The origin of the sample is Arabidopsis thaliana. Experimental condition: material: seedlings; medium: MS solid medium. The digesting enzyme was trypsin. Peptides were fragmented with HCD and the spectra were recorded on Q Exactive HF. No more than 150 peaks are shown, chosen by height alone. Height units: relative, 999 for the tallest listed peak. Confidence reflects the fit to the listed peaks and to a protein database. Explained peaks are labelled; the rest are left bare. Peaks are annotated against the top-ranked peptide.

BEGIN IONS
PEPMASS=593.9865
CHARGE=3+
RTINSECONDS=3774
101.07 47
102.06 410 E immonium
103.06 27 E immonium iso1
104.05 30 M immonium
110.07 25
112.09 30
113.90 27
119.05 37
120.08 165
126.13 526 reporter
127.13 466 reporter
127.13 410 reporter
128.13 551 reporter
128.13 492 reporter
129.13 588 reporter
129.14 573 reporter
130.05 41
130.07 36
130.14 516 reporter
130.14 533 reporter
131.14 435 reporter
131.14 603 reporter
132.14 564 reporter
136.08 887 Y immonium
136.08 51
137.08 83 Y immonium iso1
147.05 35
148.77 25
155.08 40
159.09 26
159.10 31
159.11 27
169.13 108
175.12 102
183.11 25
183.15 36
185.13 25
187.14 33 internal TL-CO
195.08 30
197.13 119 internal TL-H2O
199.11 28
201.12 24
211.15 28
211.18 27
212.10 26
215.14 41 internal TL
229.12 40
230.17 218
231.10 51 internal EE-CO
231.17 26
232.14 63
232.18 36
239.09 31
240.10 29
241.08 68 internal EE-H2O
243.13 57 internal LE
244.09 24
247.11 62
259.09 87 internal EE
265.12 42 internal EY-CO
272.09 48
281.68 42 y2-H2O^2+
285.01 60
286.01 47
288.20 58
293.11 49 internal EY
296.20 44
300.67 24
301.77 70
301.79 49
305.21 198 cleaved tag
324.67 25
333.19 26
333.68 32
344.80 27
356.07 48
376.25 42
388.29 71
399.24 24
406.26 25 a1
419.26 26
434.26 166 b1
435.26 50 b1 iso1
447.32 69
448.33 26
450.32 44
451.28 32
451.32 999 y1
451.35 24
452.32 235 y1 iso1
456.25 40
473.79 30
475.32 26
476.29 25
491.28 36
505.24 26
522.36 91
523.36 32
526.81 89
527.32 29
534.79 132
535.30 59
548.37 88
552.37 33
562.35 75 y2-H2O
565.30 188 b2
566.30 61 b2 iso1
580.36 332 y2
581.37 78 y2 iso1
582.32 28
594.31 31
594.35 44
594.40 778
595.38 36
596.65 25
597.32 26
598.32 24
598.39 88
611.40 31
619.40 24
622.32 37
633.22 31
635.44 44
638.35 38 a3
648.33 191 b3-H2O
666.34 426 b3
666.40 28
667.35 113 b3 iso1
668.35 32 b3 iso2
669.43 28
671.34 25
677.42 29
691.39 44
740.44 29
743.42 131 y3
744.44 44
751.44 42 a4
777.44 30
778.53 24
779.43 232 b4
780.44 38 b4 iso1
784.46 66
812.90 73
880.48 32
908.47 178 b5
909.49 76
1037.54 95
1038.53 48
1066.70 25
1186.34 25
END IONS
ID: [TMTpro]-EMTLEEYEK[TMTpro], highly likely
PTMs: a TMTpro tag on the N-terminus and a TMTpro tag on K9 | Chemical formula: C66[13C]14H128N12[15N]4O26S | Monoisotopic mass: 1778.9257 Da | Matched intensity: 70% | Cleavages seen: 8 of 8 | Observed mass: 1778.938 Da